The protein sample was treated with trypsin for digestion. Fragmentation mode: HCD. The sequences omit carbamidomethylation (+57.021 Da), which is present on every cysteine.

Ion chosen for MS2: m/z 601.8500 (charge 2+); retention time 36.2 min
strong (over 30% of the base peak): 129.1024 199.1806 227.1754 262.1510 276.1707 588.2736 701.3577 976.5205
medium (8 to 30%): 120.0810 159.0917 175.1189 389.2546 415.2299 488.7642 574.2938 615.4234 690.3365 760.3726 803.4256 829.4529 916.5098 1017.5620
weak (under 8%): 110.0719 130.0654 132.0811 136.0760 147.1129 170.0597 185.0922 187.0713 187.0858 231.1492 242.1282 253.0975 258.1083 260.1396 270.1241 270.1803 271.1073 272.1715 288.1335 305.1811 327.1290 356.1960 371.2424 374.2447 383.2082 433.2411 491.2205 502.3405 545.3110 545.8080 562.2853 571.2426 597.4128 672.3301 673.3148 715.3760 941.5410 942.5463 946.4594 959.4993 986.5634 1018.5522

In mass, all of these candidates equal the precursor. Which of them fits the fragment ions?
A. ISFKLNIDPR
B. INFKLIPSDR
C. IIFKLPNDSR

C, which is IIFKLPNDSR. Ion matches (b and y): 3 for A, 2 for B and 15 for C.

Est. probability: 99%
Fragment ions:
120.08 → imm. F
175.12 → y1+
199.18 → a2+
227.18 → b2+
262.15 → y2+
276.17 → internal FK
327.13 → internal PND
374.24 → b3+
389.25 → internal IFK
415.23 → y7++
488.76 → y8++
491.22 → y4+
502.34 → b4+
545.31 → y9++
545.81 → y9++ isotope
571.24 → y5-NH3+
588.27 → y5+
597.41 → b5-H2O+
615.42 → b5+
701.36 → y6+
829.45 → y7+
941.54 → b8+
942.55 → b8+ isotope
959.50 → y8-NH3+
976.52 → y8+